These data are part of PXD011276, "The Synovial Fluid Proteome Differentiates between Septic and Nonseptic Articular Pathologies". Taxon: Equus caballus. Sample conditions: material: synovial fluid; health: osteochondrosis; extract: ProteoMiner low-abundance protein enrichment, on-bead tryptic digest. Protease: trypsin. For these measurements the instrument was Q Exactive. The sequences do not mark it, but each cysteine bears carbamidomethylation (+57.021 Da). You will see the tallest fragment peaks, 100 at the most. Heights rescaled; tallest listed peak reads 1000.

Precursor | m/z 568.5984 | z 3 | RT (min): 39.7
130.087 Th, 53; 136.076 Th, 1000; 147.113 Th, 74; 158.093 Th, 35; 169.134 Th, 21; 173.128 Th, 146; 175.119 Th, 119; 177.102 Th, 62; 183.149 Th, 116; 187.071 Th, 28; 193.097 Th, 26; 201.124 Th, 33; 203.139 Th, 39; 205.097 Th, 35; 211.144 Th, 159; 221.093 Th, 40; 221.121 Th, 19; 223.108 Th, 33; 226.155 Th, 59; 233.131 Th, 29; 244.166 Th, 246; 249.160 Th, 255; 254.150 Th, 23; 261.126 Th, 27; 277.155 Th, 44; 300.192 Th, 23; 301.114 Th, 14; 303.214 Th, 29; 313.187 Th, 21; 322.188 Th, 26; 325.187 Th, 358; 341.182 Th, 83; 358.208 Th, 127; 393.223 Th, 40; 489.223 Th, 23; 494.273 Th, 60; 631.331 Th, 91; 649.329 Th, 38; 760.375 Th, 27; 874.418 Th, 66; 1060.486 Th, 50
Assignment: YLYGFGENEHTAFR
Estimated probability: 99%
Competing matches: none close
Modified residues: none; Calculated mass: 1702.7740 Da; Precursor error: -0.4 ppm; Share of listed intensity explained: 53%; Cleavages seen: 9 of 13; Protein match: Maltase-glucoamylase (MGAM, A0A3Q2LDB5); Neutral mass: 1702.773 Da; Order not shown by the fragments: Y1-L2, Y3-F5, G6-E7
Identified fragments: {"136.08": "Imm-Y", "249.16": "a2", "175.12": "y1", "631.33": "y5", "874.42": "y7", "177.10": "GF-CO internal", "494.27": "y4", "1060.49": "y9", "277.16": "b2", "221.09": "YG internal", "393.22": "y3", "158.09": "y1-NH3", "205.10": "GF internal", "187.07": "GE internal", "760.38": "y6", "193.10": "YG-CO internal", "322.19": "y2", "301.11": "GEN internal"}